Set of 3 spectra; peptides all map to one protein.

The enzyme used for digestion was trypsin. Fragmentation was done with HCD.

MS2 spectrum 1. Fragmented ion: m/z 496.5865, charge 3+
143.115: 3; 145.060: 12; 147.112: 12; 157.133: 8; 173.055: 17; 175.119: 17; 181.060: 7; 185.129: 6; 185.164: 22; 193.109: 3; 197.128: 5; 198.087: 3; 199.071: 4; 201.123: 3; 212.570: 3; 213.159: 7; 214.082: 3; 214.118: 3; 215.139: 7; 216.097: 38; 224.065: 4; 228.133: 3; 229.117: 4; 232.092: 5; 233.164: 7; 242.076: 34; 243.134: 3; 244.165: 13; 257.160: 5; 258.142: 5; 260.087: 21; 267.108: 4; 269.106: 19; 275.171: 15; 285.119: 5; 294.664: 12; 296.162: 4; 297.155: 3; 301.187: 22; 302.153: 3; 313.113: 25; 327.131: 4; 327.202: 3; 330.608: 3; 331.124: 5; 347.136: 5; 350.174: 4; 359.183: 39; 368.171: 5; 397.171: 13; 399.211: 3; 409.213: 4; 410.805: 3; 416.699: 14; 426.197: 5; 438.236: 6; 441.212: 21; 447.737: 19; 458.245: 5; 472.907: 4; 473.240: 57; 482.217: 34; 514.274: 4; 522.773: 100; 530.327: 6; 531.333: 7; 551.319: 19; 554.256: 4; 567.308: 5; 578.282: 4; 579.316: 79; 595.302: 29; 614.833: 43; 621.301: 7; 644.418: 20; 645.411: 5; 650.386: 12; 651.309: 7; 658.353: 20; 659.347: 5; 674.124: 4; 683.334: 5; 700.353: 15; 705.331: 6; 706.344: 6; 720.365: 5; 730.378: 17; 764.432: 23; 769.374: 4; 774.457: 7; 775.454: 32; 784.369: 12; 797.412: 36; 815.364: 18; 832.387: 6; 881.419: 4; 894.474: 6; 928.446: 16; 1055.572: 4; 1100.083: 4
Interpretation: N[Deamidated]GSALVIDEAGRER, probability 99%
Fragment ions: 175.119 is y(1) | 294.664 is y(5)(2+) | 359.183 is y(6)(2+) | 832.387 is y(7) | 416.699 is y(7)(2+) | 473.240 is y(8)(2+) | 522.773 is y(9)(2+) | 579.316 is y(10)(2+) | 614.833 is y(11)(2+) | 658.353 is y(12)(2+) | 458.245 is y(13)(3+) | 173.055 is b(2) | 260.087 is b(3) | 331.124 is b(4) | 815.364 is y(7)-17 | 928.446 is y(8)-17 | 242.076 is b(3)-18 | 313.113 is b(4)-18 | 426.197 is b(5)-18 | 145.060 is a(2) | 232.092 is a(3) | 157.133 is int(AL-28) | 185.129 is int(AL) | 185.164 is int(LV-28) | 198.087 is int(GSA-18) | 201.123 is int(ID-28) | 213.159 is int(LV) | 216.097 is int(GSA) | 229.117 is int(ID)

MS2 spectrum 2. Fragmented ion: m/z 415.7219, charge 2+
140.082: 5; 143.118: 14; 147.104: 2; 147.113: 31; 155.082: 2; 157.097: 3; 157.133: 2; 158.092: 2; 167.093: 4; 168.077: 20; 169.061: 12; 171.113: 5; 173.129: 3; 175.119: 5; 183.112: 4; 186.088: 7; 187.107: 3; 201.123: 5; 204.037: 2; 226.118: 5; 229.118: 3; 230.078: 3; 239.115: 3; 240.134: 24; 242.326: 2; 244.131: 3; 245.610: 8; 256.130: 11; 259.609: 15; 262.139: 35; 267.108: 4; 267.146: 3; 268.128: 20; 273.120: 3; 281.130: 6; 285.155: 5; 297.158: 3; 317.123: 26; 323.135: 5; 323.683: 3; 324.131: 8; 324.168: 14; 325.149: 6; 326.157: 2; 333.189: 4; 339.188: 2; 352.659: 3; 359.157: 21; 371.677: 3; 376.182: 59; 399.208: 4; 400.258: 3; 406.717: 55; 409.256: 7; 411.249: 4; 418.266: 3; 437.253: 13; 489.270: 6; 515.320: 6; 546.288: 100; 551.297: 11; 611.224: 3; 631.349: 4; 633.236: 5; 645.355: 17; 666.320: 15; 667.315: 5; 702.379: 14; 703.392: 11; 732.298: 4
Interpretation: QGVGINDK, probability 99%
Fragment ions: 147.113 is y(1) | 262.139 is y(2) | 376.182 is y(3) | 489.270 is y(4) | 546.288 is y(5) | 645.355 is y(6) | 702.379 is y(7) | 186.088 is b(2) | 285.155 is b(3) | 244.131 is y(2)-18 | 359.157 is y(3)-17 | 168.077 is b(2)-18 | 169.061 is b(2)-17 | 267.146 is b(3)-18 | 268.128 is b(3)-17 | 324.168 is b(4)-18 | 325.149 is b(4)-17 | 437.253 is b(5)-18 | 551.297 is b(6)-18 | 666.320 is b(7)-18 | 158.092 is a(2) | 406.717 is precursor-18(2+) | 143.118 is int(GI-28) | 157.097 is int(GV) | 171.113 is int(GI) | 230.078 is int(ND)

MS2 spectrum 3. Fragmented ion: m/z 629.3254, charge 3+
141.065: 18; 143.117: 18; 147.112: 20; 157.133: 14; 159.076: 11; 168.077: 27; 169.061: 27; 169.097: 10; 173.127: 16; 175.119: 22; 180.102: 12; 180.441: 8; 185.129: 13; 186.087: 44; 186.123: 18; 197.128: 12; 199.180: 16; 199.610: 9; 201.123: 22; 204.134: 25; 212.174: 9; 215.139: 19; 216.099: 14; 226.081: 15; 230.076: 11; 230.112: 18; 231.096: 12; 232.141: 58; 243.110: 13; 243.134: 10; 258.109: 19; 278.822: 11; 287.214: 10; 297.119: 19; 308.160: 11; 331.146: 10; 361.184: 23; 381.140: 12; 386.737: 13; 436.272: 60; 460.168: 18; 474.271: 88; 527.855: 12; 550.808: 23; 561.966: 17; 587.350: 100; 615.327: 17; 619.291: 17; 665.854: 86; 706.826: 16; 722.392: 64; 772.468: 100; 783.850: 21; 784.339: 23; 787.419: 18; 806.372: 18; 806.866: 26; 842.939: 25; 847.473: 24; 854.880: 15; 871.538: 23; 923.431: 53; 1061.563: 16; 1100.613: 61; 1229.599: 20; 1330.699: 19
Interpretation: ANQEITENDVK[Carbamidomethyl]IIEGR, probability 90%
Fragment ions: 175.119 is y(1) | 232.141 is y(2) | 361.184 is y(3) | 474.271 is y(4) | 587.350 is y(5) | 772.468 is y(6) | 386.737 is y(6)(2+) | 871.538 is y(7) | 436.272 is y(7)(2+) | 1100.613 is y(9) | 550.808 is y(9)(2+) | 615.327 is y(10)(2+) | 1330.699 is y(11) | 665.854 is y(11)(2+) | 722.392 is y(12)(2+) | 186.087 is b(2) | 168.077 is b(2)-18 | 169.061 is b(2)-17 | 297.119 is b(3)-17 | 197.128 is int(IT-18) | 215.139 is int(IT) | 230.076 is int(ND) | 230.112 is int(QE-28) | 231.096 is int(TE) | 243.110 is int(NQ) | 243.134 is int(EI) | 258.109 is int(QE) | 460.168 is int(TEND)

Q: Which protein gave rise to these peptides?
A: DNA-directed RNA polymerase subunit beta' (rpoC, Q6MJ10, Bdellovibrio bacteriovorus).

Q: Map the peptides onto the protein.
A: ANQEITENDVKIIEGR (846-861), NGSALVIDEAGRER (965-978), QGVGINDK (1224-1231).

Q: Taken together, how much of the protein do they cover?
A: Of 1375 residues, they cover 38 (3%).